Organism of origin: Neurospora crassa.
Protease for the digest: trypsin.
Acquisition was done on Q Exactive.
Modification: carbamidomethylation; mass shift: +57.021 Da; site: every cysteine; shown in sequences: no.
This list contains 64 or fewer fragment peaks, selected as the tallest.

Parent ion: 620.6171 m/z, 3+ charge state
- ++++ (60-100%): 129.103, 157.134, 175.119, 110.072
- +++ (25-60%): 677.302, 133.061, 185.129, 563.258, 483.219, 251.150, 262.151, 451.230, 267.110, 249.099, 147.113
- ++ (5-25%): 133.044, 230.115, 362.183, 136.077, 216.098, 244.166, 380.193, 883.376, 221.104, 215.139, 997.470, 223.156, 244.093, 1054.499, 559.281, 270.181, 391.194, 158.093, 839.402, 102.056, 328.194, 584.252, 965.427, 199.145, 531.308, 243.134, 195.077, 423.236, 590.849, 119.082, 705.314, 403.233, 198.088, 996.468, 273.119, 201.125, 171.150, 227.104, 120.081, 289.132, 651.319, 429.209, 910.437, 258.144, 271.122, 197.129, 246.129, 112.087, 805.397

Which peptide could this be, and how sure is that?
ALEHLESDCKNCLDR
Probability correct: 0.99

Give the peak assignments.
imm(E) 102.06; imm(H) 110.07; imm(R-NH3) 112.09; imm(C(cam)) 133.04; a2 157.13; y1-NH3 158.09; y1 175.12; b2 185.13; y2-NH3 273.12; internal-LEH-H2O 362.18; internal-LEH 380.19; y3 403.23; a4 423.24; b4 451.23; y7^2+ 483.22; y4 563.26; y9^2+ 584.25; y5 677.30; y11^2+ 705.31; y6 805.40; y7 965.43

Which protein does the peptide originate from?
NMDA receptor-regulated protein 1 (NCU07936, Q7S9Y2), residues 206 to 220.

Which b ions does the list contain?
b2 and b4.

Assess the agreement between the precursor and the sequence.
The m/z should be 620.6173 in theory, so the error is -0.4 ppm.